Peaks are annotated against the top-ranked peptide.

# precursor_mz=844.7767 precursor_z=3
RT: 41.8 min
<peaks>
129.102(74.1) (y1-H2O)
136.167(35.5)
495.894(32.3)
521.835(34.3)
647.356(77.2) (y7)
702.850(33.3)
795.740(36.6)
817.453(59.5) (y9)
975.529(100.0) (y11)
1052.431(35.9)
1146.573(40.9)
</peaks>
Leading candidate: KIPGVDM(+15.99)STGSLGQGISAAVGMALGAK, 0.60 / something unlisted, 0.40

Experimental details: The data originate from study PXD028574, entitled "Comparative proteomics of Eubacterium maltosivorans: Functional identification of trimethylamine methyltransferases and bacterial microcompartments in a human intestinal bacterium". Sample species: Eubacterium maltosivorans. Sample conditions: material: cells; medium: basal medium with 2.5 g/L peptone and 2.5 g/L yeast extract; treatment: betaine; dose: 20 mM; time: late exponential phase. Digestion: trypsin. For these measurements the instrument was Orbitrap Exploris 480 and fragmentation was done by HCD.